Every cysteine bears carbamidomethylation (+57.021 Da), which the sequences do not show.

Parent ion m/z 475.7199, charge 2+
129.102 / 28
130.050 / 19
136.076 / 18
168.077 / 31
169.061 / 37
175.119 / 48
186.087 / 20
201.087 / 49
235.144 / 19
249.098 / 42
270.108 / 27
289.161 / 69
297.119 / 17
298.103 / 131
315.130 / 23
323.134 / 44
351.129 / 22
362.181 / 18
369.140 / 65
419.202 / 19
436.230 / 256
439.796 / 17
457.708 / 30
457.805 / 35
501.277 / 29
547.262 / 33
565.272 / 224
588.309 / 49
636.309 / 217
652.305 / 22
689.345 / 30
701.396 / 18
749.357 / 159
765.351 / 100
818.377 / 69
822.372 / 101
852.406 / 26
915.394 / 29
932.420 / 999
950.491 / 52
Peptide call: unassigned
Measured neutral mass: 949.425 Da

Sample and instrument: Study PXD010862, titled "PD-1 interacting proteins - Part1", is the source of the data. Sample species: Mus musculus. Sample details: material: CD4+ effector T cells; extract: Strep-Tactin affinity purification of PD-1 complexes. Cleaved with trypsin. Recorded on Orbitrap Fusion Lumos. These are deconvoluted peaks, so an ion of higher charge, the precursor included, can appear at its 1+ m/z.